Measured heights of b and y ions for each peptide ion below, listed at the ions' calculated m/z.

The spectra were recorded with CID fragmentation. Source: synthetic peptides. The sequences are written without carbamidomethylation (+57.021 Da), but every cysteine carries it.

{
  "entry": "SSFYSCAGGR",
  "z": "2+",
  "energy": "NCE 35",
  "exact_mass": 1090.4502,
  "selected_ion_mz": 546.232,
  "peak_mz": [175.071, 232.140, 289.162, 304.134, 322.140, 360.199, 385.666, 485.203, 502.716, 520.230, 572.235, 607.262, 732.266, 770.325, 803.303, 860.324, 917.346],
  "i": [6, 5, 25, 37, 17, 28, 1, 29, 10, 49, 12, 100, 7, 90, 12, 4, 25],
  "annotation": ["b(2)+", "y(2)+", "y(3)+", "y(6)++", "b(3)+", "y(4)+", "y(7)++", "b(4)+", "y(9)++", "y(5)+", "b(5)+", "y(6)+", "b(6)+", "y(7)+", "b(7)+", "b(8)+", "b(9)+"]
}

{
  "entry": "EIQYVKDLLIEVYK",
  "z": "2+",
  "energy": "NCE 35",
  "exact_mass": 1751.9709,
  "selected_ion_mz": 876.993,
  "peak_mz": [310.176, 371.193, 409.245, 496.787, 534.256, 538.287, 551.811, 560.834, 608.353, 610.368, 633.324, 651.371, 672.874, 691.900, 722.408, 755.929, 761.419, 764.455, 803.940, 812.471, 989.530, 992.566, 1102.614, 1120.661, 1215.698, 1219.730, 1344.741, 1382.793, 1443.809, 1510.852, 1606.873],
  "i": [25, 14, 18, 1, 21, 28, 2, 6, 4, 4, 24, 27, 15, 7, 1, 38, 2, 22, 3, 33, 12, 73, 21, 100, 16, 46, 14, 37, 20, 5, 4],
  "annotation": ["y(2)+", "b(3)+", "y(3)+", "y(8)++", "b(4)+", "y(4)+", "b(9)++", "y(9)++", "b(10)++", "y(10)++", "b(5)+", "y(5)+", "b(11)++", "y(11)++", "b(12)++", "y(12)++", "b(6)+", "y(6)+", "b(13)++", "y(13)++", "b(8)+", "y(8)+", "b(9)+", "y(9)+", "b(10)+", "y(10)+", "b(11)+", "y(11)+", "b(12)+", "y(12)+", "b(13)+"]
}

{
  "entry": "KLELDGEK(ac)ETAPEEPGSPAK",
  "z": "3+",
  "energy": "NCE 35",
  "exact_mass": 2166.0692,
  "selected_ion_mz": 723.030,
  "peak_mz": [315.203, 371.229, 456.227, 459.256, 478.258, 484.313, 491.746, 542.269, 556.309, 593.304, 599.340, 606.791, 628.822, 656.361, 677.348, 685.352, 691.844, 785.404, 806.391, 814.394, 842.389, 883.428, 898.931, 911.447, 926.944, 955.509, 982.484, 1010.989, 1019.994, 1083.532, 1084.552, 1185.600, 1256.637],
  "i": [6, 1, 33, 1, 1, 2, 5, 5, 14, 11, 2, 4, 62, 3, 4, 5, 4, 2, 10, 4, 2, 2, 1, 100, 14, 2, 6, 3, 1, 2, 3, 6, 20],
  "annotation": ["y(3)+", "b(3)+", "y(9)++", "y(5)+", "b(8)++", "b(4)+", "y(10)++", "y(11)++", "y(6)+", "b(10)++", "b(5)+", "y(12)++", "b(11)++", "b(6)+", "b(12)++", "y(7)+", "y(13)++", "b(7)+", "b(14)++", "y(8)+", "y(16)++", "b(16)++", "y(17)++", "y(9)+", "b(17)++", "b(8)+", "y(10)+", "b(19)++", "y(19)++", "y(11)+", "b(9)+", "b(10)+", "b(11)+"]
}

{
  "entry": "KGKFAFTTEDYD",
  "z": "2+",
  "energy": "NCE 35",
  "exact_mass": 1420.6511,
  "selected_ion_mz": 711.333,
  "peak_mz": [297.108, 314.219, 390.724, 412.135, 441.248, 461.287, 505.769, 532.324, 541.178, 563.282, 618.775, 642.225, 644.814, 647.285, 679.393, 743.273, 780.440, 881.488, 890.341, 961.379, 1010.531, 1108.447, 1125.557, 1236.542, 1288.621, 1293.563],
  "i": [29, 8, 1, 6, 2, 6, 8, 23, 6, 96, 7, 10, 100, 6, 59, 10, 32, 17, 11, 6, 39, 10, 82, 4, 2, 22],
  "annotation": ["y(2)+", "b(3)+", "b(7)++", "y(3)+", "b(8)++", "b(4)+", "b(9)++", "b(5)+", "y(4)+", "b(10)++", "y(10)++", "y(5)+", "b(11)++", "y(11)++", "b(6)+", "y(6)+", "b(7)+", "b(8)+", "y(7)+", "y(8)+", "b(9)+", "y(9)+", "b(10)+", "y(10)+", "b(11)+", "y(11)+"]
}

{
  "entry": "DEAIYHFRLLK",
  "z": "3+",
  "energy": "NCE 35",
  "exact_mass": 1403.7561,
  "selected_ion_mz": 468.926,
  "peak_mz": [147.113, 245.077, 260.197, 316.114, 338.729, 373.281, 407.258, 429.198, 438.698, 488.790, 516.749, 529.382, 545.332, 573.291, 580.851, 592.261, 629.833, 645.372, 676.450],
  "i": [3, 20, 1, 8, 15, 1, 7, 4, 4, 19, 4, 2, 24, 7, 100, 1, 20, 3, 4],
  "annotation": ["y(1)+", "b(2)+", "y(2)+", "b(3)+", "y(5)++", "y(3)+", "y(6)++", "b(4)+", "b(7)++", "y(7)++", "b(8)++", "y(4)+", "y(8)++", "b(9)++", "y(9)++", "b(5)+", "b(10)++", "y(10)++", "y(5)+"]
}

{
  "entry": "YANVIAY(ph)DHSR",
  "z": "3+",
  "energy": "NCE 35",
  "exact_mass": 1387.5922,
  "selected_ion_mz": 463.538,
  "peak_mz": [175.119, 200.109, 235.108, 262.151, 349.151, 379.137, 399.210, 414.655, 448.219, 471.197, 514.237, 520.732, 561.303, 564.232, 577.753, 607.748, 613.272, 632.340, 757.266, 828.304, 941.388],
  "i": [3, 1, 26, 4, 14, 10, 7, 37, 21, 40, 5, 21, 5, 1, 100, 1, 46, 3, 12, 19, 9],
  "annotation": ["y(1)+", "y(3)++", "b(2)+", "y(2)+", "b(3)+", "y(5)++", "y(3)+", "y(6)++", "b(4)+", "y(7)++", "y(4)+", "y(8)++", "b(5)+", "b(9)++", "y(9)++", "b(10)++", "y(10)++", "b(6)+", "y(5)+", "y(6)+", "y(7)+"]
}